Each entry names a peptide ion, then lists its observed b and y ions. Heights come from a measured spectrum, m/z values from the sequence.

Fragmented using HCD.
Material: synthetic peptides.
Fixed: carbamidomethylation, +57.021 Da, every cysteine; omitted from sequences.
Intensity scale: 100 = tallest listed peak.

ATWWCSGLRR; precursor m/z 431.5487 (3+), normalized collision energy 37
173.092 14 b2
175.119 99 y1
294.682 11 y5++
359.171 4 b3
374.698 38 y6++
467.737 100 y7++
560.777 41 y8++
588.358 10 y5
611.301 5 y9++
748.388 12 y6
934.468 3 y7

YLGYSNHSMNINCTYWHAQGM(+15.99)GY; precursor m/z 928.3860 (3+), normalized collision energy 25
239.103 74 y2
277.155 53 b2
386.138 17 y3
443.159 56 y4
584.248 22 b10++
640.790 20 b11++
697.812 37 b12++
698.314 40 b6
777.827 21 b13++
779.314 37 y7
922.405 58 b8
965.393 65 y8
1053.446 14 b9
1106.970 49 b18++
1128.457 27 y9
1167.489 21 b10
1170.999 97 b19++
1199.510 19 b20++
1225.491 17 y20++
1229.504 15 y10
1254.002 100 y21++
1273.028 78 b21++
1280.573 42 b11
1301.538 19 b22++
1389.535 16 y11
1394.616 16 b12
1503.578 14 y12

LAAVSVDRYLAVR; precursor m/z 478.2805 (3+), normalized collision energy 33
175.119 16 y1
185.128 28 b2
256.166 9 b3
345.224 1 y3
389.240 14 y6++
442.266 2 b5
446.754 3 y7++
496.288 5 y8++
539.804 36 y9++
589.338 25 y10++
621.372 2 y5
624.857 100 y11++
660.375 64 y12++
975.526 2 b9

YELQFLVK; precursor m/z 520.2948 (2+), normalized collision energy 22
147.113 15 y1
246.181 7 y2
293.113 89 b2
374.242 3 y6++
406.197 8 b3
506.334 8 y4
634.392 19 y5
747.476 100 y6
794.408 3 b6
876.519 21 y7
893.477 5 b7

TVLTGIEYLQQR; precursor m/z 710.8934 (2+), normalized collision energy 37
175.119 24 y1
201.123 100 b2
303.178 13 y2
314.207 12 b3
415.255 3 b4
431.236 20 y3
472.277 2 b5
544.320 24 y4
554.293 1 y9++
707.383 58 y5
836.426 71 y6
949.510 19 y7
1006.532 83 y8
1107.579 69 y9
1220.663 41 y10
1319.732 1 y11